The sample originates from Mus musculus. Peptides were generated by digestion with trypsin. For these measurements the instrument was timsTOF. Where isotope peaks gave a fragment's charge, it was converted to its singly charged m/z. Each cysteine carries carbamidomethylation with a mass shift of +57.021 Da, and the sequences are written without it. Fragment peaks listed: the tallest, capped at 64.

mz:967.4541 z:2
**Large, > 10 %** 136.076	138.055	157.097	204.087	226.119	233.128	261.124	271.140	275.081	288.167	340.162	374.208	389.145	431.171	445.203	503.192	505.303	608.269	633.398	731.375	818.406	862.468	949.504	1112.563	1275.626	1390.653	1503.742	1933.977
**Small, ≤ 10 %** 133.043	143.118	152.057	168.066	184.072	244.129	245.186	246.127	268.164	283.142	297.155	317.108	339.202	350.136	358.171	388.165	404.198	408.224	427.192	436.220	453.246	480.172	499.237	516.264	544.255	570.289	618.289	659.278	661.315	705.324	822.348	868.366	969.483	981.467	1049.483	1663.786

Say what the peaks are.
{"y2": 245.186, "y4": 505.303, "y5": 633.398, "y8": 862.468, "y9": 949.504, "y10": 1112.563, "y11": 1275.626, "y12": 1390.653, "y13": 1503.742, "b2": 157.097, "b3": 271.140, "b4": 431.171, "b5": 544.255, "b6": 659.278, "b7": 822.348, "a5": 516.264, "internal-SGGD": 317.108, "internal-GGDK": 358.171, "internal-PYL": 374.208, "internal-NCI": 388.165, "internal-NCID": 503.192, "imm C(cam)": 133.043, "imm Y": 136.076}

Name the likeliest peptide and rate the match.
GVNCIDYYSGGDKPYLI - 99%

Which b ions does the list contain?
b2, b3, b4, b5, b6 and b7.

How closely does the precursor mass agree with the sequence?
Since the calculated m/z is 967.4537, the error works out to +0.5 ppm.

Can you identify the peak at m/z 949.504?
The peak at m/z 949.504 is assigned to y9, which represents the last 9 residues (SGGDKPYLI), charge 1+.

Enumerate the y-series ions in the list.
y2, y4, y5, y8, y9, y10, y11, y12 and y13.